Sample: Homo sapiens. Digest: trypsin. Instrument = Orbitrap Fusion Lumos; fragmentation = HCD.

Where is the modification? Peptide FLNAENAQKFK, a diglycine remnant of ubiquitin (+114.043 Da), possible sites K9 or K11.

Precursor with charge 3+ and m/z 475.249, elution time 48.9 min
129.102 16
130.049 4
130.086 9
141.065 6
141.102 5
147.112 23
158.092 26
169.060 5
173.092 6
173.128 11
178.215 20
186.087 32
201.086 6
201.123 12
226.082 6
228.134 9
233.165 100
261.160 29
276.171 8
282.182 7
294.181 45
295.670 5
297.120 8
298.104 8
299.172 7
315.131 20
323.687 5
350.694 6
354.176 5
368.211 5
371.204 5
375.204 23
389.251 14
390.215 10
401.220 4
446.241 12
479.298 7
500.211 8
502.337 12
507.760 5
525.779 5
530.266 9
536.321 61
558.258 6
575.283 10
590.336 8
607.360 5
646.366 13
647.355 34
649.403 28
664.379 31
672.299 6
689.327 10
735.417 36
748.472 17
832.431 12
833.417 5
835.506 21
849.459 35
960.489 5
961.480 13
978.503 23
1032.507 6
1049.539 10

The assignment to K9 agrees with y1 at 147.112 and y2 at 294.181, while the assignment to K11 does not. The peptide is FLNAENAQK[+114.0429]FK, with the modification on K9.

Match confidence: 99%
Peak assignments:
- y1-H2O, 129.102
- y1-NH3, 130.086
- y1, 147.112
- internal NA-CO, 158.092
- internal AE-CO, 173.092
- internal NA, 186.087
- internal AE, 201.086
- internal LN, 228.134
- a2, 233.165
- b2, 261.160
- y2-H2O, 276.171
- y2, 294.181
- internal NAE-H2O, 297.120
- internal LNA, 299.172
- internal NAE, 315.131
- y5++, 368.211
- internal QK[+114.0429], 371.204
- b3, 375.204
- internal K[+114.0429]F, 390.215
- b4, 446.241
- y3, 536.321
- b5-NH3, 558.258
- b5, 575.283
- y4-H2O, 646.366
- y4-NH3, 647.355
- y4, 664.379
- b6-NH3, 672.299
- b6, 689.327
- y5, 735.417
- y6-NH3, 832.431
- y6, 849.459
- y7-H2O, 960.489
- y7-NH3, 961.480
- y7, 978.503
- y8-NH3, 1032.507
- y8, 1049.539